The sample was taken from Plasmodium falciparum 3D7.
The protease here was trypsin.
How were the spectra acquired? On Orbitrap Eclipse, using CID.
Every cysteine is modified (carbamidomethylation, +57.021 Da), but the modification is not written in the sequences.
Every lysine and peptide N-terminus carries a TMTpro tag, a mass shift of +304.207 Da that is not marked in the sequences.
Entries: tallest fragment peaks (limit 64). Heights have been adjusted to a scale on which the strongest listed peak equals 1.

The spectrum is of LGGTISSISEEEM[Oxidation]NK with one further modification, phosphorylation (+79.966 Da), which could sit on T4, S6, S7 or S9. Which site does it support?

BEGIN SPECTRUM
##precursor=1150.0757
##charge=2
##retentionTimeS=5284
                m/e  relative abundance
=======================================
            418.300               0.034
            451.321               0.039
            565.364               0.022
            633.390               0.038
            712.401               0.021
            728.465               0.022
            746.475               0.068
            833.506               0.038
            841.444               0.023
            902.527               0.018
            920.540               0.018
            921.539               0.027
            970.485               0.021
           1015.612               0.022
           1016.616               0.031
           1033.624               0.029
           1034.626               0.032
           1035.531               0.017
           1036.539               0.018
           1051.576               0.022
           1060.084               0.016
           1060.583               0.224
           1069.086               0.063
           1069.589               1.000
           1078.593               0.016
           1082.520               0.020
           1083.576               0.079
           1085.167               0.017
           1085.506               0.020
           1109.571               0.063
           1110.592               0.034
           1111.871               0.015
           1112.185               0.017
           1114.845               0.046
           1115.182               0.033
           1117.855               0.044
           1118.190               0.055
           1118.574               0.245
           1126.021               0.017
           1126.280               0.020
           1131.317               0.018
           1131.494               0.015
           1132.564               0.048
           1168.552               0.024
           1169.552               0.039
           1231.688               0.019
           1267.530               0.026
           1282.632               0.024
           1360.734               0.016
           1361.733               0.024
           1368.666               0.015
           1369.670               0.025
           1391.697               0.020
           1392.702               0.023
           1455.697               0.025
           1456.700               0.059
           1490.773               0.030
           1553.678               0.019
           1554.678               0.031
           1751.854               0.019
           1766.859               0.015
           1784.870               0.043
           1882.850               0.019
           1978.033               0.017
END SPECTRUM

On the basis of b7 at 920.540 and b8 at 1033.624, the site that fits is S9, not S7. The ion evidence from b6 at 833.506, b7 at 920.540 and b8 at 1033.624 matches a modified S9 and not a modification on S6. Localization to S9 is in line with b4 at 633.390, b5 at 746.475 and b6 at 833.506; localization to T4 is not. So it is S9: LGGTISSIS[Phospho]EEEM[Oxidation]NK.

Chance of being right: 99%
Annotated peaks:
  746.475 b5
  451.321 y1
  833.506 b6
  633.390 b4
  418.300 b1
  1034.626 b8 isotope
  1554.678 y10 isotope
  1033.624 b8
  1455.697 y10-H3PO4
  1369.670 y9-H3PO4 isotope
  1361.733 b11-H3PO4 isotope
  1168.552 y7-H3PO4
  841.444 y4
  1015.612 b8-H2O
  565.364 y2
  728.465 b5-H2O
  970.485 y5
  712.401 y3
  1231.688 b10-H3PO4
  1553.678 y10
  1036.539 y6-CH4SO isotope
  920.540 b7
  902.527 b7-H2O
  1035.531 y6-CH4SO
  1360.734 b11-H3PO4
  1368.666 y9-H3PO4